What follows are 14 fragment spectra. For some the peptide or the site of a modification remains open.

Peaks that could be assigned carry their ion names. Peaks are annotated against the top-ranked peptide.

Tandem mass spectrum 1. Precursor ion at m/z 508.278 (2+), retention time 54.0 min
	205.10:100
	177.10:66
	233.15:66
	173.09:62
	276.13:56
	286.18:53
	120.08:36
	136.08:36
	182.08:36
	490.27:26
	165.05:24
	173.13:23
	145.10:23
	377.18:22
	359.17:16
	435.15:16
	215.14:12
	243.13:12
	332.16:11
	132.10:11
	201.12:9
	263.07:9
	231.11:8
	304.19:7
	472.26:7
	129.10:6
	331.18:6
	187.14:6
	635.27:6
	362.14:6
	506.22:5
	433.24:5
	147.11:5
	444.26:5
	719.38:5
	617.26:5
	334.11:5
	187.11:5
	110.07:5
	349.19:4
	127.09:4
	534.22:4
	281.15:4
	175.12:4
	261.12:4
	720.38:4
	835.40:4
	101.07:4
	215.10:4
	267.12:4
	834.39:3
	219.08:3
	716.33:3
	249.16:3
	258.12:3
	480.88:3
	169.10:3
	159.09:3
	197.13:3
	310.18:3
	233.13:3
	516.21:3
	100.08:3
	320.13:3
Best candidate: no peptide assigned

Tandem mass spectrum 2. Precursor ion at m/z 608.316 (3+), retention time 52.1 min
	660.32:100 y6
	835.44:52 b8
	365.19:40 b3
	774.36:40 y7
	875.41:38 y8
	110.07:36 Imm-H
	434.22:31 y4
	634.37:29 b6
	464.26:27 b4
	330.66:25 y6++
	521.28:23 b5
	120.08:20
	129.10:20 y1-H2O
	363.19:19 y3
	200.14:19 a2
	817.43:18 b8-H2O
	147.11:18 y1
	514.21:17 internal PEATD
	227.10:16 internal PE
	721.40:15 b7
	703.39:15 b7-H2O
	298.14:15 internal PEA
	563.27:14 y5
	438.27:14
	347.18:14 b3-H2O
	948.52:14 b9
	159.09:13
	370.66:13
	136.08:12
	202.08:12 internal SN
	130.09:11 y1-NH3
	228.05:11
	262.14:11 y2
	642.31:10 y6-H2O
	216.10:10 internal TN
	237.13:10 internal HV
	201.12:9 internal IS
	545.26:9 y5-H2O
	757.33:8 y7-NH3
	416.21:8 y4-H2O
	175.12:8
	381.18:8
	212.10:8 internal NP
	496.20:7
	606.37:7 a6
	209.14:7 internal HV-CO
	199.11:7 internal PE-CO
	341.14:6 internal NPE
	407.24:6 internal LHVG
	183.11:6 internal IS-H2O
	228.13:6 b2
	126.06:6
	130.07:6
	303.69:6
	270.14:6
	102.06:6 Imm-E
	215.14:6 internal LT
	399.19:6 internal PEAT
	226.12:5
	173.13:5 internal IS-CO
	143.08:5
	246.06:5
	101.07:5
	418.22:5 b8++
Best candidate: NLHVGISNLTNPEATDK (99%)
Modifications: none
Backbone bonds with an ion: 15 of 16
Protein match: FACT complex subunit spt16 (dre4, Q8IRG6)

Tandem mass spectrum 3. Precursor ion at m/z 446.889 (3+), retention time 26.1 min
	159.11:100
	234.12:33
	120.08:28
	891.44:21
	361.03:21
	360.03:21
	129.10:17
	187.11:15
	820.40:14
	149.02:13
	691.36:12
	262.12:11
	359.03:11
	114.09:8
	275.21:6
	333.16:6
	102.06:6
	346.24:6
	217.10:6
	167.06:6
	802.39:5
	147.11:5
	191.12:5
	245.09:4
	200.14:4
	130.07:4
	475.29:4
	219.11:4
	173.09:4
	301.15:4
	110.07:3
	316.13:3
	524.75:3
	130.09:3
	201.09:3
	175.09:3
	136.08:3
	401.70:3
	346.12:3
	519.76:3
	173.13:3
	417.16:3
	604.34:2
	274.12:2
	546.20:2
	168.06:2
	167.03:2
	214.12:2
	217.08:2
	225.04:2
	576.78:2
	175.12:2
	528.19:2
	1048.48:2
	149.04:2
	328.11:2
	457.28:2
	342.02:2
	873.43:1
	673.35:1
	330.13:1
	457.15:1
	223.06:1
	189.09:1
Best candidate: not identified

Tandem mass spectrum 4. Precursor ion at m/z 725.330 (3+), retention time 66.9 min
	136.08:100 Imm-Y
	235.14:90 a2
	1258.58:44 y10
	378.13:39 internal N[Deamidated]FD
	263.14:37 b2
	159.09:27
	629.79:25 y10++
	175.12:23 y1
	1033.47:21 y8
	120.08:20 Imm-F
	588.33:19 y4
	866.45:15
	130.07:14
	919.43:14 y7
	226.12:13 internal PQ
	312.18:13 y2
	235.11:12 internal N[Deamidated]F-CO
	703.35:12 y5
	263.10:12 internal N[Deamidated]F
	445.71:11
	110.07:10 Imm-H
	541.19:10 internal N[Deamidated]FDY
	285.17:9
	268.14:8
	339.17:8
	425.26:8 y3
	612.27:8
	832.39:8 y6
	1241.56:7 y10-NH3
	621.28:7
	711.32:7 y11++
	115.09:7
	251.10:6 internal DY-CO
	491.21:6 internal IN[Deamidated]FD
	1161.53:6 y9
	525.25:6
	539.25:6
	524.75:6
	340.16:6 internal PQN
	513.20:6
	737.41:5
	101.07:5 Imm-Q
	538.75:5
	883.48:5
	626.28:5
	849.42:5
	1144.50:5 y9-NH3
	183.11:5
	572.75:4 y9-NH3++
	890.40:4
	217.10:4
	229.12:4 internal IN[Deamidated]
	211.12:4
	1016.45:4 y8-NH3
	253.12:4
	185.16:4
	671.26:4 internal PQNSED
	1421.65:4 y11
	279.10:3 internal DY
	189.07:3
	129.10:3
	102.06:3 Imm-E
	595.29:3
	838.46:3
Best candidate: YVIN[Deamidated]FDYPQNSEDYIHR (90%)
Modifications: deamidation on N4
Backbone bonds with an ion: 12 of 16
Protein match: ATP-dependent RNA helicase p62 (Rm62, P19109)

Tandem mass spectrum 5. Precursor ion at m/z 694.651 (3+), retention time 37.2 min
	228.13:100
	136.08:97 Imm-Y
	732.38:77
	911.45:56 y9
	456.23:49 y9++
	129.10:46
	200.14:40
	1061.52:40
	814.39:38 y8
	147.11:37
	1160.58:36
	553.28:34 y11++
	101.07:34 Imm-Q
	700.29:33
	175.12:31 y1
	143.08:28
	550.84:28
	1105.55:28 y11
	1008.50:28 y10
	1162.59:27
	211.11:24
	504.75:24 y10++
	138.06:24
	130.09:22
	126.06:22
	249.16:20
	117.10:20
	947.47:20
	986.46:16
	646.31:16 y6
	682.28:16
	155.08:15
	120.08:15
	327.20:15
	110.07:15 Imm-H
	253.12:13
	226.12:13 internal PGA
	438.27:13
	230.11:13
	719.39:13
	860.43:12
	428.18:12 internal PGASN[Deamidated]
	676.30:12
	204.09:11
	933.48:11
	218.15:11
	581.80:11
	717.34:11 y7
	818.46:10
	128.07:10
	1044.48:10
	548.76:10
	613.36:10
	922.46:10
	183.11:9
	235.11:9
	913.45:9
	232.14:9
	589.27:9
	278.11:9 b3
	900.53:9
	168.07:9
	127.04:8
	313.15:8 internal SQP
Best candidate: GGYPGASN[Deamidated]GSQPPPPAGYGGHR (85%); GGYPGASNGSQ[Deamidated]PPPPAGYGGHR (5%)
Modifications: deamidation on N8
Backbone bonds with an ion: 8 of 21

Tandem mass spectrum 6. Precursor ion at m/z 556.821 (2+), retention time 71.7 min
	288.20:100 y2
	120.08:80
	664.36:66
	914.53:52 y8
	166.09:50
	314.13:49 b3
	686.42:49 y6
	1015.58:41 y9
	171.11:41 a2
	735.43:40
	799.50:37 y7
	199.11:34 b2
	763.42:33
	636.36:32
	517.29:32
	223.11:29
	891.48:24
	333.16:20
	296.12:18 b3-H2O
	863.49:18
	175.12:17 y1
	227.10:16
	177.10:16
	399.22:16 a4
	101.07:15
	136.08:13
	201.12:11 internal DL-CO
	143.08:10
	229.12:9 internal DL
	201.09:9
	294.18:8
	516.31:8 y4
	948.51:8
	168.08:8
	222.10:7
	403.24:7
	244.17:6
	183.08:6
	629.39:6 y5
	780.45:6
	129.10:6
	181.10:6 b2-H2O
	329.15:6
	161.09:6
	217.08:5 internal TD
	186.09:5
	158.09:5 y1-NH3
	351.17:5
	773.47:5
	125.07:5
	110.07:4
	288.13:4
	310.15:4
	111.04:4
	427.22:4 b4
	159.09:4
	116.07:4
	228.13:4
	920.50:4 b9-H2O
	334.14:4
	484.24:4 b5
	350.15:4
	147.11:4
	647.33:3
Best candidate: PTDLGLLDLR (99%)
Modifications: none
Backbone bonds with an ion: 8 of 9

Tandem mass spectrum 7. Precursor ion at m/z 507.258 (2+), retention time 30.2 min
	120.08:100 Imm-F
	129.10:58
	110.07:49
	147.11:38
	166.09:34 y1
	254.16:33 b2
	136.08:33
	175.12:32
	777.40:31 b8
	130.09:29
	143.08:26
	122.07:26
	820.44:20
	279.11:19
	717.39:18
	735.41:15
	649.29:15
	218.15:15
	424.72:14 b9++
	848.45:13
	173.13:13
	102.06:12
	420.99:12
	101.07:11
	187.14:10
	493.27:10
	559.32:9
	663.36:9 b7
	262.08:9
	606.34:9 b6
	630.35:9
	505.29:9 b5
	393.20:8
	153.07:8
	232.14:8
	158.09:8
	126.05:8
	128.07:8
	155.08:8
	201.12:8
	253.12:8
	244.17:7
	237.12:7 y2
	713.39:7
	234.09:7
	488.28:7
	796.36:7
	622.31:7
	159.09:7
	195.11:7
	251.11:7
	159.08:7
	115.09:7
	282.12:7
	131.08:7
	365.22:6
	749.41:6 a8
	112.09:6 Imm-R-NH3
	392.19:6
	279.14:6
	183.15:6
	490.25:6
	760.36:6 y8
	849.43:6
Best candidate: RPPPGTGNAF (90%)
Modifications: none
Backbone bonds with an ion: 6 of 9
Protein match: RNA-binding protein spenito (nito, Q7KMJ6)

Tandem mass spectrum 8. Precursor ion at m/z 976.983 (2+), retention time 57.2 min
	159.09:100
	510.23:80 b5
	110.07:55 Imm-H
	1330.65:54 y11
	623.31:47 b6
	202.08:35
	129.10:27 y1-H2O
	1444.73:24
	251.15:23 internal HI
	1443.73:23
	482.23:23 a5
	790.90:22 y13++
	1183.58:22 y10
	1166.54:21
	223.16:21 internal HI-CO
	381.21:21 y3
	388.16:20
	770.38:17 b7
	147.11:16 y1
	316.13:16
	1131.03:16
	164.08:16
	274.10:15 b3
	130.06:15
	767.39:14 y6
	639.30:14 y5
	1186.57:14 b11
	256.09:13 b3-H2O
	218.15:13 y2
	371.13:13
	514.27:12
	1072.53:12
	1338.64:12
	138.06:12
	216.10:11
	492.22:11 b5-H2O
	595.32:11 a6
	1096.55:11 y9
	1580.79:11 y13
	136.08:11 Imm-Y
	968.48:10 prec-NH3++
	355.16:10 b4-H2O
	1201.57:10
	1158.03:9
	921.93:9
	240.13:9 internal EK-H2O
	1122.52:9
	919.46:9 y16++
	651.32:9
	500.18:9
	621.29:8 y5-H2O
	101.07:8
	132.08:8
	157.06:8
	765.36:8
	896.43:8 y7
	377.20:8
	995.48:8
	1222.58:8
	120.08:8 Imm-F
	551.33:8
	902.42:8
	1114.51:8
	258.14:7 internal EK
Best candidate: N[Deamidated]GTVHIFSSIEKEEYAK (99%)
Modifications: deamidation on N1
Backbone bonds with an ion: 13 of 16
Protein match: FACT complex subunit Ssrp1 (Ssrp, Q05344)

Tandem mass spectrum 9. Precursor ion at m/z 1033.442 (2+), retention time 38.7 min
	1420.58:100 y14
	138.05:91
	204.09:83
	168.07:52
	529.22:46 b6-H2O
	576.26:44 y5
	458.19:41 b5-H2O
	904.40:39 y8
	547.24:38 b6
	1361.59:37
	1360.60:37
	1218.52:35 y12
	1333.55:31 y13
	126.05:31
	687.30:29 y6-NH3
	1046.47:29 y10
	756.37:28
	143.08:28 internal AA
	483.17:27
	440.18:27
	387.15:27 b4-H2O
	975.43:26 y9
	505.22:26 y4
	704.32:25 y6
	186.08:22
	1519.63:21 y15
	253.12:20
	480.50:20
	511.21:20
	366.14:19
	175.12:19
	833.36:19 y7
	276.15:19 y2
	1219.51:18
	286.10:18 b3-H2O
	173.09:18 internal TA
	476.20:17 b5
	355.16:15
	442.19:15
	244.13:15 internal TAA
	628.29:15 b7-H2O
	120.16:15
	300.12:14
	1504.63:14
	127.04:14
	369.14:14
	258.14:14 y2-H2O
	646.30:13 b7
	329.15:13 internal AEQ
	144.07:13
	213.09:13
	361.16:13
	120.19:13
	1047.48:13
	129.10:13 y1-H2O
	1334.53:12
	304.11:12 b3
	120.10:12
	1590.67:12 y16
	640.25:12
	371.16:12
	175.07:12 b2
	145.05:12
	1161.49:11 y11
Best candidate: SSETAAVSN[Deamidated]GDAAAEQANDEK (98%)
Modifications: deamidation on N9
Backbone bonds with an ion: 16 of 20

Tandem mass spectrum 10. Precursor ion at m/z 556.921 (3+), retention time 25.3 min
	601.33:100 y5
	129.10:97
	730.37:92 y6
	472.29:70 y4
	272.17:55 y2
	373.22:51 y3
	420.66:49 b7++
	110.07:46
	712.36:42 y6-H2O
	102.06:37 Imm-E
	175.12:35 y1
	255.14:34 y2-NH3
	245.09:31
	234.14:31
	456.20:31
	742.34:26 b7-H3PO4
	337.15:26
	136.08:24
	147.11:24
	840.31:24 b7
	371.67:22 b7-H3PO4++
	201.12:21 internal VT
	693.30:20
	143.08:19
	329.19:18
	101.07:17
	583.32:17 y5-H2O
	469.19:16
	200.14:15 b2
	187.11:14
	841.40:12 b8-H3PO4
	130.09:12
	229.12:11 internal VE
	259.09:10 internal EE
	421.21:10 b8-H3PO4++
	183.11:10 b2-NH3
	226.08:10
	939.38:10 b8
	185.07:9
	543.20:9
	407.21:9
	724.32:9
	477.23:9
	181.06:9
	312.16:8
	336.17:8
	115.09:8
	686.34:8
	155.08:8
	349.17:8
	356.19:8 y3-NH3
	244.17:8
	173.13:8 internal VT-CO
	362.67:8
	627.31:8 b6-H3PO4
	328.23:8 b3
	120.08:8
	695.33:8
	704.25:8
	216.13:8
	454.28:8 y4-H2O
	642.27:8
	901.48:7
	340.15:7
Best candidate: AKKS[Phospho]DDDVEEVTPR (95%)
Modifications: phosphorylation on S4
Backbone bonds with an ion: 9 of 13
Protein match: DNA topoisomerase 2 (Top2, P15348)

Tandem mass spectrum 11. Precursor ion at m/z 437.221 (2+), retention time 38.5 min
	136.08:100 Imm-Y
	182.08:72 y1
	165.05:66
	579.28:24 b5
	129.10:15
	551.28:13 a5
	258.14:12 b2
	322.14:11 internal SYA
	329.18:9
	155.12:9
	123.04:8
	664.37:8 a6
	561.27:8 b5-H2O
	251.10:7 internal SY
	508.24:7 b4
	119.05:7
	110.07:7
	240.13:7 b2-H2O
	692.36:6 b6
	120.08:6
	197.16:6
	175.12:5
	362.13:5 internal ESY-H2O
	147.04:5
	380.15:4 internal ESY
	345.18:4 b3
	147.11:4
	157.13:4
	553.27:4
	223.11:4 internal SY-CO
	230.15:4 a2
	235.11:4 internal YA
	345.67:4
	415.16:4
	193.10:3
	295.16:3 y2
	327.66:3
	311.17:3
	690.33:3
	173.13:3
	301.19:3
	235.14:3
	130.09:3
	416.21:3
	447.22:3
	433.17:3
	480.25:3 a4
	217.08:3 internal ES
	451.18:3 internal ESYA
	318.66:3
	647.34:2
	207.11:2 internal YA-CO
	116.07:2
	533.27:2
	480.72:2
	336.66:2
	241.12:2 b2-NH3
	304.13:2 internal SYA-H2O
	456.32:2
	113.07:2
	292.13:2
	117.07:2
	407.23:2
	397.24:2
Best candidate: KESYAIY (95%)
Modifications: none
Backbone bonds with an ion: 5 of 6
Protein match: Histone H2B (His2B, P02283)

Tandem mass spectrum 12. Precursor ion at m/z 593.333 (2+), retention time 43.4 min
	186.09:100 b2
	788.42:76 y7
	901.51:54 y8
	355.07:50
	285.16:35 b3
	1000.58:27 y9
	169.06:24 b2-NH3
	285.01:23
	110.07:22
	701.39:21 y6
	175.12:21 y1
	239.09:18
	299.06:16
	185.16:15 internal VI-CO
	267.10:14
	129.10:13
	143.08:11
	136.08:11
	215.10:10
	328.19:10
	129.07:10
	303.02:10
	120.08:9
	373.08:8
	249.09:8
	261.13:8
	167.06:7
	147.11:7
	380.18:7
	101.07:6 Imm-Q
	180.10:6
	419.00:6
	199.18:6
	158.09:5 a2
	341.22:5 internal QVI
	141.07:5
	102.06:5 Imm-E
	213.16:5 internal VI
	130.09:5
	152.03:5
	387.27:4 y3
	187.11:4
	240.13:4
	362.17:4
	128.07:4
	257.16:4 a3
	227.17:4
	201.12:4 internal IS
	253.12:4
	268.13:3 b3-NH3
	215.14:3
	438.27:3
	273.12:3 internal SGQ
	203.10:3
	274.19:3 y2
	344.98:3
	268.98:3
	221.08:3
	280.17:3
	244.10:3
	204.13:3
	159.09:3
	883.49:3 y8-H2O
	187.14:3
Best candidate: GQVISGQELVR (99%)
Modifications: none
Backbone bonds with an ion: 7 of 10
Protein match: peptidylprolyl isomerase (Moca-cyp, Q8IGV4)

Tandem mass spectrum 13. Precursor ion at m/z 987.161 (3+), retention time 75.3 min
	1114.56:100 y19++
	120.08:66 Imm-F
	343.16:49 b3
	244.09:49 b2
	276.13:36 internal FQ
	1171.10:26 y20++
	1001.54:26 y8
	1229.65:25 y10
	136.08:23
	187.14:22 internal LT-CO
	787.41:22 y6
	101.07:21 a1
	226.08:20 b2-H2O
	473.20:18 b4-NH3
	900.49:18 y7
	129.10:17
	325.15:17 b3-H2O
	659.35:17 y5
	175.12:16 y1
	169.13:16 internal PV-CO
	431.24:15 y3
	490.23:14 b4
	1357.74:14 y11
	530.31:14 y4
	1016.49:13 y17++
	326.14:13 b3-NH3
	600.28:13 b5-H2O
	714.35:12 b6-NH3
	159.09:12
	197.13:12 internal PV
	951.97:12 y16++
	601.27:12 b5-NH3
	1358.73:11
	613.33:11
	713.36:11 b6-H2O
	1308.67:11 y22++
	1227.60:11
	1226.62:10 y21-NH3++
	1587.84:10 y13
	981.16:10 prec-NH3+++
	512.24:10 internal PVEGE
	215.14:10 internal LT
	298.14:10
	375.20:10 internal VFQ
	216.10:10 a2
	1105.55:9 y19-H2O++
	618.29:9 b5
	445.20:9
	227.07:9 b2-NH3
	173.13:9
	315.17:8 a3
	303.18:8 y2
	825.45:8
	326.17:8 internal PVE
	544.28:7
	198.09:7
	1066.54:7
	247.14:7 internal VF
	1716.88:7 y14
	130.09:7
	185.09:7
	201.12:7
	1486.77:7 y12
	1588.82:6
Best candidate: QDVFQLPVEGEETEKDLTLQEVQQR via the M+1 peak (99%)
Modifications: none
Backbone bonds with an ion: 20 of 24
Protein match: LD11307p (Dmel\CG8545, A1Z909)

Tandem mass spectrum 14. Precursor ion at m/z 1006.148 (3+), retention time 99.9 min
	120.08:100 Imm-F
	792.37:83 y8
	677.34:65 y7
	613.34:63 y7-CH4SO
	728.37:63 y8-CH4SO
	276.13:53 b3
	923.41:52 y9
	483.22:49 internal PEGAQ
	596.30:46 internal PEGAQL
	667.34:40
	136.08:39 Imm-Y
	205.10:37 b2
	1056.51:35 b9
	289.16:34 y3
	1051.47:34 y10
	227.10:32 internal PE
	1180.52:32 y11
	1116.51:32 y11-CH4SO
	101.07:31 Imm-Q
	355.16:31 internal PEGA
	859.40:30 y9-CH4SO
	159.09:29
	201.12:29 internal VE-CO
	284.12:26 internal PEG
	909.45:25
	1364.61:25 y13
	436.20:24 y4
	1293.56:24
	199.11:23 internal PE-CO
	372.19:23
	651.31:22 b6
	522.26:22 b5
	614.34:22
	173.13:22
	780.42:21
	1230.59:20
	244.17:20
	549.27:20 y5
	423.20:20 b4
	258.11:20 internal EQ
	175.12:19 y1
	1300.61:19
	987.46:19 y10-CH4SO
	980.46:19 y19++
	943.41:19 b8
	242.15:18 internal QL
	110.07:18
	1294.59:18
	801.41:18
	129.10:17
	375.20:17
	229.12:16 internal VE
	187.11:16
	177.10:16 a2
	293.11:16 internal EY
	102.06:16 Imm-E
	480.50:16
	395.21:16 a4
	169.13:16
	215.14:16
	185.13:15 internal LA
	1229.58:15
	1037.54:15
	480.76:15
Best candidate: GFAFVEYEIPEGAQLALEQMN[Deamidated]GALM[Oxidation]GGR via the M+1 peak (90%)
Modifications: deamidation on N21 and oxidation on M25
Backbone bonds with an ion: 17 of 27
Protein match: Poly(U)-binding-splicing factor hfp (hfp, Q8T6B9)

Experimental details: The sample was prepared from Drosophila melanogaster. The peptides come from proteins digested with trypsin. Run on Q Exactive, fragmented with HCD.